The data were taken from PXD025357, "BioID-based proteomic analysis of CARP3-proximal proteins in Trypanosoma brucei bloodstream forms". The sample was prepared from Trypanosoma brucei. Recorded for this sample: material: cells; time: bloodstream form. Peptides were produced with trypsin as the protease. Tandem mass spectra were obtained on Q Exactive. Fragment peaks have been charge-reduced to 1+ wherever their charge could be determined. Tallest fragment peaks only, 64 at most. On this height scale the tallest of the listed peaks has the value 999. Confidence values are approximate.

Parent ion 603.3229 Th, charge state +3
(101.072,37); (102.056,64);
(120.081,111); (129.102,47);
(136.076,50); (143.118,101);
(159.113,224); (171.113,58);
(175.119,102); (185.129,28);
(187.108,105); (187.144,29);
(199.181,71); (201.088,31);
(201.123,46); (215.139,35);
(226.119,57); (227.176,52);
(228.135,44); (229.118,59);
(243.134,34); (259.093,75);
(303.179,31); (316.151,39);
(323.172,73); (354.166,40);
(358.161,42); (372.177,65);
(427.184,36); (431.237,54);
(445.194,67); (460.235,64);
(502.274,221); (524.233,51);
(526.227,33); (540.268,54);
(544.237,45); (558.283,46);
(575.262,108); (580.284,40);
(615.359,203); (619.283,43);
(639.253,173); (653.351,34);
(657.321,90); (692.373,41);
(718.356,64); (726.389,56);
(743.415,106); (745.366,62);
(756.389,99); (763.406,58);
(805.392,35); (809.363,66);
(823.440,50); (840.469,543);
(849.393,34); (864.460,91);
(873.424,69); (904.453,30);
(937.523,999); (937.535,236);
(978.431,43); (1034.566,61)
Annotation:
  101.072 immonium Q
  102.056 immonium E
  159.113 a2+
  175.119 y1+
  185.129 internal LA
  187.108 b2+
  199.181 internal LL-CO
  201.088 internal AE
  201.123 internal VE-CO
  215.139 internal EL-CO
  226.119 internal PQ
  227.176 internal LL
  229.118 internal VE
  243.134 internal EL
  259.093 internal EE
  303.179 y2+
  316.151 b3+
  323.172 internal PPQ
  354.166 internal EEL-H2O
  358.161 internal VEE
  372.177 internal EEL
  427.184 b4-H2O+
  431.237 y3+
  445.194 b4+
  502.274 y4+
  540.268 b5-H2O+
  558.283 b5+
  615.359 y5+
  653.351 b6-H2O+
  726.389 y6-NH3+
  743.415 y6+
  823.440 y7-NH3+
  840.469 y7+
  937.523 y8+
Leading candidate: SVEELLAEPPQIAQQR, 99%
Elemental formula: C78H130N22O27; Organism: Trypanosoma brucei; Order taken from the database: S1-V2, L6-E8